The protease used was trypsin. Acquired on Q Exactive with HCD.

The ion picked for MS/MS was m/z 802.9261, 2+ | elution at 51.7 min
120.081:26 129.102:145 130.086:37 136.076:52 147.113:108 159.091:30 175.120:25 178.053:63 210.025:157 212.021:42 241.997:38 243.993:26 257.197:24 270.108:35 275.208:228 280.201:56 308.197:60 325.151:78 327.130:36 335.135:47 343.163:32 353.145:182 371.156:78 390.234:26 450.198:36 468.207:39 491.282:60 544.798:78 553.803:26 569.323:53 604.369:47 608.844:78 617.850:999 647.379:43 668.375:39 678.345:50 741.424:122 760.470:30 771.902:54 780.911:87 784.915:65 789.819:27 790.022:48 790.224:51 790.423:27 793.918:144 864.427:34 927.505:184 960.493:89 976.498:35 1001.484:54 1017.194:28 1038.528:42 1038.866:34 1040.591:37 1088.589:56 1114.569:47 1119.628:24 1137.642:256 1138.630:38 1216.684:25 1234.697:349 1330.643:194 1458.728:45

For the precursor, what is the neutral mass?
Take the m/z, subtract 1.00728, multiply what remains by 2, and you get 1603.838 Da.

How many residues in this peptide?
Its length is 14 residues.

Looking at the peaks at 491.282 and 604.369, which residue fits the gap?
Spacing 113.087 -> leucine or isoleucine (L/I), residue mass 113.084.

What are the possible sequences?
[Gln->pyro-Glu]-QGTTPPIWHLTDKK
Certainty: 0.99

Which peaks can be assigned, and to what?
617.850 y10++; 1234.697 y10+; 1137.642 y9+; 275.208 y2+; 1330.643 b12+; 927.505 y7+; 353.145 b4-H2O+; 129.102 y1-H2O+; 793.918 parent-H2O++; 741.424 y6+; 147.113 y1+; 371.156 b4+; 608.844 y10-H2O++; 308.197 int. PPI; 491.282 y4+; 1001.484 b9+; 569.323 y9++; 678.345 b7+; 604.369 y5+; 1114.569 b10+; 1458.728 b13+; 468.207 b5+; 668.375 y11++; 130.086 y1-NH3+; 1040.591 y8+; 450.198 b5-H2O+; 270.108 b3+; 864.427 b8+; 343.163 a4+; 159.091 W immonium; 390.234 y3+; 1216.684 y10-H2O+; 257.197 y2-H2O+; 1119.628 y9-H2O+

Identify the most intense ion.
The signal at m/z 617.850 corresponds to y10++, namely the last 10 residues (PPIWHLTDKK), charge 2+.

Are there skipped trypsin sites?
1, on the C-terminal side of K13.